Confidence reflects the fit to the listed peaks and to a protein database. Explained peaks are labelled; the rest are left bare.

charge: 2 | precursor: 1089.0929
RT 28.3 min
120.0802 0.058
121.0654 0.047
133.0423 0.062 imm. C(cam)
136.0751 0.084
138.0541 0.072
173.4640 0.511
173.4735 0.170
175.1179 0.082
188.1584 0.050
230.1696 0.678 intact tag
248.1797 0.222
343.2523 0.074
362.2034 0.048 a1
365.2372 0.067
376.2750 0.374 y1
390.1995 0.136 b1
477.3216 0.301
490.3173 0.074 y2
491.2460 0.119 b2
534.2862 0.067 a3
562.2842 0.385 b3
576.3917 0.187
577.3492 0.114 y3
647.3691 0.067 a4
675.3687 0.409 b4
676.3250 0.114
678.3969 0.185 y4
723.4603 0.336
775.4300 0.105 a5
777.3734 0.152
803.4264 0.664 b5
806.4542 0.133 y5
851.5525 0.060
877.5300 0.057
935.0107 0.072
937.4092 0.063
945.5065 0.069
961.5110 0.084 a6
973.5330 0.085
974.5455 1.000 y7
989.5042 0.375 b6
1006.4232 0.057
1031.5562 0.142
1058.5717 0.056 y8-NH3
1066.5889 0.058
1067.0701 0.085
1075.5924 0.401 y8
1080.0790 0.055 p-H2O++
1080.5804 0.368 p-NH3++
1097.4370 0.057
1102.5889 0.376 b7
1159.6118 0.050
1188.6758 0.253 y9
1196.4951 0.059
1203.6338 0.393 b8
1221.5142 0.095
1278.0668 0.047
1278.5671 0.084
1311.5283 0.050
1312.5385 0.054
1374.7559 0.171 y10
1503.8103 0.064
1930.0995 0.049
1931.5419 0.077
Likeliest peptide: (+229.16)-C(+57.02)TALQWLTPAQTSNK(+229.16)
Confidence in the match: high
Other possibilities: none
PTMs: a TMT 6/10/11-plex tag on the N-terminus, carbamidomethylation on C1 and a TMT 6/10/11-plex tag on K15 | Bond coverage: 13 of 14 | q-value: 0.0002 | Source protein: Peptidase M1 leukotriene A4 hydrolase/aminopeptidase C-terminal domain-containing protein (CTHT_0062520, G0SE57) | Organism: Chaetomium thermophilum | Order not fixed by the main ion series: P9-A10

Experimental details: Derived from Thermochaetoides thermophila. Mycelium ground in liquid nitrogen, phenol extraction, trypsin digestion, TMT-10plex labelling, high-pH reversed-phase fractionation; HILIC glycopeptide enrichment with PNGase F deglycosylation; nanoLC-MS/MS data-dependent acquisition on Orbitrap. Conditions of this sample: strain: CGMCC 3.17990; material: mycelium; medium: CCM medium; time: 3 days growth; temperature: 30, 50 and 55 °C mixed in one TMT set; fraction: 10. Digestion was done with trypsin. Mass spectrometer Q Exactive Plus, fragmentation HCD.